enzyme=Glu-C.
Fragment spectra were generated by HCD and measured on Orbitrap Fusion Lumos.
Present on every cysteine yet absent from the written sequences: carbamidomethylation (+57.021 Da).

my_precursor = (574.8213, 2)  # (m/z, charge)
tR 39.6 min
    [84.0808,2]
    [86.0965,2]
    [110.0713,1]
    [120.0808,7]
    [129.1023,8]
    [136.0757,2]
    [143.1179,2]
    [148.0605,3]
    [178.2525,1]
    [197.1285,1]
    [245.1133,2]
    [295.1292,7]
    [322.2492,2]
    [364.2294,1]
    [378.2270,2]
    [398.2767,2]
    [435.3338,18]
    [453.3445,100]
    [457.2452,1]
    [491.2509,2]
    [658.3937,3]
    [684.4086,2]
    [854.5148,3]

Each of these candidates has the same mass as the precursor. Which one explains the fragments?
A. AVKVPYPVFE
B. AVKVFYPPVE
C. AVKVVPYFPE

Choose A, AVKVPYPVFE.

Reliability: near certain, 99%
Ions assigned: y(1) 148.0605, y(2) 295.1292, y(4) 491.2509, b(4) 398.2767, b(6) 658.3937, b(7)^2 378.2270, b(8) 854.5148, a(2) 143.1179, immonium K-NH3 84.0808, immonium F 120.0808, immonium Y 136.0757